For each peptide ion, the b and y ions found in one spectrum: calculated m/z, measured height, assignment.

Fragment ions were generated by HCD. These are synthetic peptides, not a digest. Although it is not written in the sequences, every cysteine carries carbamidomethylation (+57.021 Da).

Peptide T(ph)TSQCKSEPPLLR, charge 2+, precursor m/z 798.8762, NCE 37
175.119	16	y1
288.203	5	y2
401.287	1	y3
470.285	2	y8 2+
498.340	6	y4
550.300	5	y9 2+
595.393	100	y5
614.329	3	y10 2+
657.845	6	y11 2+
708.369	4	y12 2+
724.435	14	y6
811.467	55	y7
939.562	26	y8
1099.593	25	y9
1227.651	11	y10
1314.683	4	y11

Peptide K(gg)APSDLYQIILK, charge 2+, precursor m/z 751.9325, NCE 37
147.113	35	y1
260.197	40	y2
314.182	65	b2
373.281	21	y3
486.365	16	y4
614.424	24	y5
726.378	16	b6
777.487	19	y6
889.441	13	b7
890.571	11	y7
1005.598	18	y8
1017.500	27	b8
1092.630	29	y9
1189.683	100	y10
1260.720	14	y11

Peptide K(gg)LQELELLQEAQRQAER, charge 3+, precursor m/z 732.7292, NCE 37
175.119	58	y1
304.162	6	y2
356.229	13	b2
429.731	7	y7 2+
484.288	9	b3
503.257	6	y4
558.281	7	y9 2+
614.823	10	y10 2+
671.365	26	y11 2+
735.887	24	y12 2+
792.429	45	y13 2+
856.950	51	y14 2+
858.454	7	y7
920.979	100	y15 2+
977.521	50	y16 2+

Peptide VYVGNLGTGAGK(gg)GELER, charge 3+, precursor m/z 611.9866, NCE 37
175.119	29	y1
263.139	59	b2
304.162	12	y2
417.246	18	y3
423.227	4	y6 2+
487.257	7	y8 2+
515.767	6	y9 2+
546.288	8	y4
566.291	7	y10 2+
594.802	5	y11 2+
603.310	68	y5
845.448	17	y6
902.469	62	y7
973.506	32	y8
1030.528	72	y9
1131.575	40	y10
1188.597	100	y11
1301.681	8	y12

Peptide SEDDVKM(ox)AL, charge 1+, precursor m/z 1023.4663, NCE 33
217.082	28	b2
332.109	16	b3
350.174	13	y3
447.136	100	b4
478.269	49	y4
546.204	45	b5
577.338	11	y5
674.299	9	b6
807.392	4	y7
821.335	27	b7
892.372	16	b8

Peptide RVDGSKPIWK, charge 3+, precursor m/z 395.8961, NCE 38
147.113	83	y1
256.177	14	b2
272.168	20	y4 2+
333.192	100	y2
370.706	19	b7 2+
371.204	100	b3
428.225	40	b4
446.276	20	y3
515.257	46	b5
643.352	58	b6
740.405	3	b7

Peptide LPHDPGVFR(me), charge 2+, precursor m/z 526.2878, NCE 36
189.135	7	y1
211.144	3	b2
348.203	3	b3
421.219	18	y7 2+
463.230	2	b4
469.746	9	y8 2+
492.293	2	y4
589.346	100	y5
704.373	16	y6
841.432	8	y7

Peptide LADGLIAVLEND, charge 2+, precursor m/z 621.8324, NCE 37
134.045	29	y1
185.128	29	b2
248.088	100	y2
300.155	20	b3
357.177	87	b4
377.130	16	y3
470.261	66	b5
490.214	12	y4
583.345	23	b6
654.382	33	b7
753.451	11	b8

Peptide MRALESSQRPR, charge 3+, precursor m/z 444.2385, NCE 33
136.589	2	y2 2+
175.119	21	y1
214.640	2	y3 2+
272.172	34	y2
278.669	4	y4 2+
288.149	11	b2
301.160	6	b5 2+
322.185	4	y5 2+
344.676	3	b6 2+
359.186	10	b3
365.701	80	y6 2+
428.273	2	y3
430.223	14	y7 2+
472.270	30	b4
486.765	17	y8 2+
522.283	100	y9 2+
530.272	13	b9 2+
556.331	2	y4
578.798	9	b10 2+
601.313	49	b5
643.363	1	y5
688.345	11	b6
730.395	2	y6
775.377	5	b7
903.435	2	b8

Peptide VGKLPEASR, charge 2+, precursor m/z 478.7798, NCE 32
157.097	2	b2
175.119	2	y1
280.145	4	y5 2+
285.192	10	b3
333.188	5	y3
336.687	1	y6 2+
398.276	30	b4
400.735	4	y7 2+
429.246	6	y8 2+
462.231	2	y4
559.283	100	y5
672.367	26	y6
800.462	2	y7
857.484	5	y8